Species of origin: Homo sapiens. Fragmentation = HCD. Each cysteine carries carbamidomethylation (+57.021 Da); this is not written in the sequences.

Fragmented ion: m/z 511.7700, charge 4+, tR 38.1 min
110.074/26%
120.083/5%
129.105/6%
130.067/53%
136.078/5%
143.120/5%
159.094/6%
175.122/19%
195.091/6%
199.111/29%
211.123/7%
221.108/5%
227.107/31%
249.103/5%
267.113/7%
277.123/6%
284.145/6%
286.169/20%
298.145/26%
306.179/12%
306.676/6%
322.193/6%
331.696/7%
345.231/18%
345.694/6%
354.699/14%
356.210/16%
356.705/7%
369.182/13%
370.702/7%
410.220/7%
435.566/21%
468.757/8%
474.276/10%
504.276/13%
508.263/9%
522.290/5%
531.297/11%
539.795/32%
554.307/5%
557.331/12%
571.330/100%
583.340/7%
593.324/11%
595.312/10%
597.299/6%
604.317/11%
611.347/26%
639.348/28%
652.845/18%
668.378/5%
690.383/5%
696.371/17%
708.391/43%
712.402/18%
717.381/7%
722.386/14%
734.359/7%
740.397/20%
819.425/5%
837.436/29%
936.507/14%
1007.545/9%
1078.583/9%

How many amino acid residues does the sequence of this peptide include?
Residues: 19.

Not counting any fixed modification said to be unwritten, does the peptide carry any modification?
None.

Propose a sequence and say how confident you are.
1. VKAGPWTPEAAVEHPEAVR (prob. 0.90)

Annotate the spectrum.
175.122 [y1 +R], 345.231 [y3 +AV], 474.276 [y4 +E], 571.330 [y5 +P], 286.169 [y5++], 708.391 [y6 +H], 354.699 [y6++], 837.436 [y7 +E], 936.507 [y8 +V], 468.757 [y8++], 1007.545 [y9 +A], 504.276 [y9++], 1078.583 [y10 +A], 539.795 [y10++], 604.317 [y11++ +E], 652.845 [y12++ +P], 435.566 [y12+++], 554.307 [y5-NH3], 690.383 [y6-H2O], 345.694 [y6-H2O++], 819.425 [y7-H2O], 410.220 [y7-H2O++], 595.312 [y11-H2O++], 199.111 [internal TP], 227.107 [internal PE], 249.103 [internal EH-H2O], 267.113 [internal EH], 284.145 [internal PW], 298.145 [internal PEA], 369.182 [internal PEAA], 597.299 [internal PEAAVE], 110.074 [imm(H)], 159.094 [imm(W)]